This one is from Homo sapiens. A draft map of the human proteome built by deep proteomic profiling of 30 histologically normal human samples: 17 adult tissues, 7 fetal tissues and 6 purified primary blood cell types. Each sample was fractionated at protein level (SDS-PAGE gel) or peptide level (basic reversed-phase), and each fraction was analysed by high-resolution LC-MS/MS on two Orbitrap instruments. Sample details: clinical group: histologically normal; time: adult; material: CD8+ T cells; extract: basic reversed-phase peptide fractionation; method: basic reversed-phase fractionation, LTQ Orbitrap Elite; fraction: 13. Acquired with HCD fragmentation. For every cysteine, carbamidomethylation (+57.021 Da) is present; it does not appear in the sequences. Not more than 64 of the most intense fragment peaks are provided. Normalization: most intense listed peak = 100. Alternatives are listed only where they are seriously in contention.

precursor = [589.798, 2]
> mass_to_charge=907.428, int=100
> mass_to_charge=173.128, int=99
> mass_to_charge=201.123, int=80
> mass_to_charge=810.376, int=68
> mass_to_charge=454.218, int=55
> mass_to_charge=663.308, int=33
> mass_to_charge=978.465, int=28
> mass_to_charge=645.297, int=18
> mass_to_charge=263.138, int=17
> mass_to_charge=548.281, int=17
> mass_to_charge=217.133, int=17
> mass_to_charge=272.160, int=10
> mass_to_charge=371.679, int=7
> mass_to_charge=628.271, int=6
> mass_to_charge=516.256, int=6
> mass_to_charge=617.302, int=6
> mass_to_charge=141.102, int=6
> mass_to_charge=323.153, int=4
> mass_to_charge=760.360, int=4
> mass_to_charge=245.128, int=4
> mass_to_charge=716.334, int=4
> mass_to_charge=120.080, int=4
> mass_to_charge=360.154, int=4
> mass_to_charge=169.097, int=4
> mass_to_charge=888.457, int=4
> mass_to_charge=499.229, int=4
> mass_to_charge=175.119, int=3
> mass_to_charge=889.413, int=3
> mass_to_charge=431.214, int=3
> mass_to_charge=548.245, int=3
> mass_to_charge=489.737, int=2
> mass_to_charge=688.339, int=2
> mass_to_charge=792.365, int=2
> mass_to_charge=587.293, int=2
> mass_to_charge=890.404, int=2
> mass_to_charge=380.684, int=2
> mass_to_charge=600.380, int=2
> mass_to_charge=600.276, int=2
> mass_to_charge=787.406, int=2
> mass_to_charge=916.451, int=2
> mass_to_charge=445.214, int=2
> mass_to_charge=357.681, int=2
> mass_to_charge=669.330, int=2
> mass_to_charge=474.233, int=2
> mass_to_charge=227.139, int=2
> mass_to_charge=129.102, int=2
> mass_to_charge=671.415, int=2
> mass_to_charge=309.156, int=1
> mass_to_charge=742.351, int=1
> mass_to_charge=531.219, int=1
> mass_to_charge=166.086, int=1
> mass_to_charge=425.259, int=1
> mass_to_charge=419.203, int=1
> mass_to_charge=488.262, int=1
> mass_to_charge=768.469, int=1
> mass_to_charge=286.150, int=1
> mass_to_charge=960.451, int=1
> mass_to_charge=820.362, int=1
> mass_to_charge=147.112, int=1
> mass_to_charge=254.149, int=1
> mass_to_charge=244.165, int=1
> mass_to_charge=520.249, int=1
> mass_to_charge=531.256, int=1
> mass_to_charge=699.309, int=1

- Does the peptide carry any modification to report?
  None to report.

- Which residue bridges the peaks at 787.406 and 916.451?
  For a gap of 129.045, the match is glutamate (E), with residue mass 129.043.

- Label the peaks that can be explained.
  166.09 -> y1, 263.14 -> y2, 548.28 -> y4, 663.31 -> y5, 810.38 -> y6, 907.43 -> y7, 454.22 -> y7++, 978.47 -> y8, 489.74 -> y8++, 201.12 -> b2, 272.16 -> b3, 787.41 -> b7, 916.45 -> b8, 245.13 -> y2-H2O, 531.26 -> y4-NH3, 645.30 -> y5-H2O, 323.15 -> y5-H2O++, 792.37 -> y6-H2O, 889.41 -> y7-H2O, 890.40 -> y7-NH3, 445.21 -> y7-H2O++, 960.45 -> y8-H2O, 254.15 -> b3-H2O, 173.13 -> a2, 244.17 -> a3, 888.46 -> a8, 141.10 -> int(AP-CO), 169.10 -> int(AP), 286.15 -> int(RE), 360.15 -> int(PFD), 419.20 -> int(FDR), 516.26 -> int(PFDR), 548.25 -> int(FDRE), 742.35 -> int(PFDREP), 120.08 -> immonium F

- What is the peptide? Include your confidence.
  {"SLAPFDREPF": 0.99}

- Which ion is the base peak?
  The peak at m/z 907.428 is y7: the last 7 residues (PFDREPF), charge 1+.

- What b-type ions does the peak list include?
  b2, b3, b7 and b8.

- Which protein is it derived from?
  Lymphocyte cytosolic protein 2 (LCP2, Q13094), residues 246 to 255.